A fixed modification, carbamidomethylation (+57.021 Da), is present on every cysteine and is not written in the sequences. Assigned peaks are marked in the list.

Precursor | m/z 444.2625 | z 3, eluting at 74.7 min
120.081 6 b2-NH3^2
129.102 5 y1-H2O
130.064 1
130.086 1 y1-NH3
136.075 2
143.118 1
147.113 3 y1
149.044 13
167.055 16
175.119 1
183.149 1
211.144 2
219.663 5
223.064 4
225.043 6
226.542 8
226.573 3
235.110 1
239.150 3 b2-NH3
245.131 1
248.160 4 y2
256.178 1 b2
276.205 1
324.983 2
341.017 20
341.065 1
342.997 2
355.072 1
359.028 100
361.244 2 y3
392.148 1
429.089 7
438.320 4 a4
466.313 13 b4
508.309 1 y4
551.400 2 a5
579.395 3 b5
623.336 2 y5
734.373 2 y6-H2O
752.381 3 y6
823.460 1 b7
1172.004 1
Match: VRPLIEDFLTK
Confidence: very high, 99%
PTMs: none | Formula: C62H103N15O17 | Theoretical neutral mass: 1329.7656 Da | Precursor error: +0.0 ppm | Intensity explained: 22% | Bonds covered: 8 of 10 | Protein: Permease (Ferpe_1904, H9UEL0) | Residues: 180-190 | Protein's organism: Fervidobacterium pennivorans

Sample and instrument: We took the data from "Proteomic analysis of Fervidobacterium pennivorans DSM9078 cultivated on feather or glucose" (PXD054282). The sample was taken from Fervidobacterium pennivorans DSM 9078. Experimental condition: strain: DSM 9078; genome: CP003260. Cleavage enzyme: trypsin. Spectra were acquired on Orbitrap Exploris 480.